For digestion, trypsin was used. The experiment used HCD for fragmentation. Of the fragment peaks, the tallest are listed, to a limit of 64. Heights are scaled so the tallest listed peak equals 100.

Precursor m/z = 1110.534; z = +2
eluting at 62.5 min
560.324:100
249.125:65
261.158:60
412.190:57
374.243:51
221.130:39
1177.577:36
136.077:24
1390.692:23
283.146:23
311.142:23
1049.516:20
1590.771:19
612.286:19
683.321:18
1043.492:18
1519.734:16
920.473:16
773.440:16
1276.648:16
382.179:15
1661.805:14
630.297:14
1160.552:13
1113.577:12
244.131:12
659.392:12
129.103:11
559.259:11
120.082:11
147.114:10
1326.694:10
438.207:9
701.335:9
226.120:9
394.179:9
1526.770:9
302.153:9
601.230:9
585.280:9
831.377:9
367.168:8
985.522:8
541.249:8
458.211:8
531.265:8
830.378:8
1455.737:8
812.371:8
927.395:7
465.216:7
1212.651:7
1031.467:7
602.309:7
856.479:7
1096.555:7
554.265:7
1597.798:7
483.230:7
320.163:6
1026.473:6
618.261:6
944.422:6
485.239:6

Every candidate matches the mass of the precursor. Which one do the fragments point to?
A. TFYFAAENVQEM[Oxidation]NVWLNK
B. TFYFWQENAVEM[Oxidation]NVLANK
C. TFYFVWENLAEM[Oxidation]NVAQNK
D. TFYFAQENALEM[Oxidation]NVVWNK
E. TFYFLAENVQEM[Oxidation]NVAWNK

The answer is TFYFAAENVQEM[Oxidation]NVWLNK, option A.

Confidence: 0.99
Fragment ions:
147.114  y(1)
261.158  y(2)
374.243  y(3)
560.324  y(4)
659.392  y(5)
773.440  y(6)
920.473  y(7)
1049.516  y(8)
1177.577  y(9)
1276.648  y(10)
1390.692  y(11)
1519.734  y(12)
1590.771  y(13)
1661.805  y(14)
249.125  b(2)
412.190  b(3)
559.259  b(4)
630.297  b(5)
701.335  b(6)
830.378  b(7)
944.422  b(8)
1043.492  b(9)
129.103  y(1)-18
244.131  y(2)-17
856.479  y(7)-64
985.522  y(8)-64
1113.577  y(9)-64
1160.552  y(9)-17
1212.651  y(10)-64
1326.694  y(11)-64
1455.737  y(12)-64
1526.770  y(13)-64
394.179  b(3)-18
541.249  b(4)-18
612.286  b(5)-18
683.321  b(6)-18
812.371  b(7)-18
927.395  b(8)-17
1026.473  b(9)-17
221.130  a(2)
531.265  a(4)
283.146  FY-28 internal
311.142  FY internal
382.179  YFA internal
458.211  FYF internal
120.082  immonium F
136.077  immonium Y